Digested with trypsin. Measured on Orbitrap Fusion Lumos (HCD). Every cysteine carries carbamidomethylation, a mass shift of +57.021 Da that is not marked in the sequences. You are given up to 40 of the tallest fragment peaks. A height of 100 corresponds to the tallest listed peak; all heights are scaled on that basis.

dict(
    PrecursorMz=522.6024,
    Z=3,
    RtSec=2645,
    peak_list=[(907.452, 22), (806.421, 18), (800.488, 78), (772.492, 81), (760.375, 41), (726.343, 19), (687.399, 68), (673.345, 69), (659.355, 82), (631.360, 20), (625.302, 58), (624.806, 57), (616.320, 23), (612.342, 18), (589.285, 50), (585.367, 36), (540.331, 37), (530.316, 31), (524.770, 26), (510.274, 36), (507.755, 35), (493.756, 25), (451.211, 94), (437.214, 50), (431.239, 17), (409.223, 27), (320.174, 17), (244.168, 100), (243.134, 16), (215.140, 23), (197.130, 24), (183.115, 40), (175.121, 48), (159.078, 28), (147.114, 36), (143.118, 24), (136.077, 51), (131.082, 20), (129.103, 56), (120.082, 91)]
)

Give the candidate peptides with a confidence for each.
RYPLEFSGGQQQR [0.99]

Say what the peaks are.
* 120.082 = imm F
* 659.355 = b5
* 673.345 = y6
* 136.077 = imm Y
* 175.121 = y1
* 760.375 = y7
* 530.316 = b4
* 616.320 = y5
* 907.452 = y8
* 631.360 = a5
* 806.421 = b6
* 320.174 = b2
* 431.239 = y3